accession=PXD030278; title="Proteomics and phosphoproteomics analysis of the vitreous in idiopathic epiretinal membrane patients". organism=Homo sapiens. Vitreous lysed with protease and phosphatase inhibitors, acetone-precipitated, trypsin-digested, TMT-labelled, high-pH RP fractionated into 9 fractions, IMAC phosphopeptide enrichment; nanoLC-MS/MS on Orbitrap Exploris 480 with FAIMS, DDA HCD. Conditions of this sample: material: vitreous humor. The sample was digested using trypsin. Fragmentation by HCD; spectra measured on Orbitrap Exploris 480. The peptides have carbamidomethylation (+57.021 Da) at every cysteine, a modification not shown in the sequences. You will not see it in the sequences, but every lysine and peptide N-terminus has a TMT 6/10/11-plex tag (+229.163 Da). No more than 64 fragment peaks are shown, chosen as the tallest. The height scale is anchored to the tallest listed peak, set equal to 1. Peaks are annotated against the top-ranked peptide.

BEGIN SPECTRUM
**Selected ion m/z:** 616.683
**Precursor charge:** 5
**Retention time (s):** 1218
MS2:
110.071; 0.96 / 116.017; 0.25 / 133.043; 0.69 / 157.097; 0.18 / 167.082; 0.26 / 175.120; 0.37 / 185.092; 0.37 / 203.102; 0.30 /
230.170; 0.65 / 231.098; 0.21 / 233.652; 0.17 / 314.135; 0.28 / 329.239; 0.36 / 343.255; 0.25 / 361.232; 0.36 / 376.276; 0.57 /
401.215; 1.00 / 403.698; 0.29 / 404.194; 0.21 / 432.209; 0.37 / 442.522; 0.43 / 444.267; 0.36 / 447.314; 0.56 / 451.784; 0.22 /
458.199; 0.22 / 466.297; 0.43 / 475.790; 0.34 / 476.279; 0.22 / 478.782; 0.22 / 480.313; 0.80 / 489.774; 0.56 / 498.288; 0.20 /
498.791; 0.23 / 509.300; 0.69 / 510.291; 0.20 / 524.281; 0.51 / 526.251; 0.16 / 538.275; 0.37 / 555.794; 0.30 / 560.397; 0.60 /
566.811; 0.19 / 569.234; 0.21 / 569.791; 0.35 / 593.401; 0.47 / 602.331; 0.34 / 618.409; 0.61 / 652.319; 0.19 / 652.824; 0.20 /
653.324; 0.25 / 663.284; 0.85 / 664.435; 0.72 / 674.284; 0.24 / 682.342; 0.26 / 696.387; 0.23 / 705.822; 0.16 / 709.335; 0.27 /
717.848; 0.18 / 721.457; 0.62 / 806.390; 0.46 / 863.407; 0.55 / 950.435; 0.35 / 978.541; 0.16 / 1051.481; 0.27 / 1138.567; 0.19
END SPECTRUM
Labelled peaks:
y1: 175.120
y3: 401.215
y4: 538.275
y5: 652.319
y6: 709.335
y7: 806.390
y7++: 403.698
y8: 863.407
y8++: 432.209
y9: 950.435
y10: 1051.481
y10++: 526.251
b1: 343.255
b2: 480.313
b3: 593.401
b4: 664.435
b5: 721.457
b5++: 361.232
b7: 978.541
b7++: 489.774
b8: 1138.567
b8++: 569.791
b10-H2O++: 652.824
int. PS-CO: 157.097
int. PS-H2O: 167.082
int. PS: 185.092
int. TT: 203.102
int. TE: 231.098
int. PSE: 314.135
immonium H: 110.071
immonium C(cam): 133.043
whole tag: 230.170
b10-H2O++ isotope: 653.324
Peptide: LHLAGPCCPSEMDTTETSGPGNHPER, probability 0.99
PTMs: only the fixed ones | Theoretical neutral mass: 3078.3796 Da | Explained intensity: 56% | Bond coverage: 16 of 25 | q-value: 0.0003 | From protein: Retbindin (RTBDN, Q9BSG5) | Location: 53-78 | Species: Homo sapiens | Neutral mass: 3078.379 Da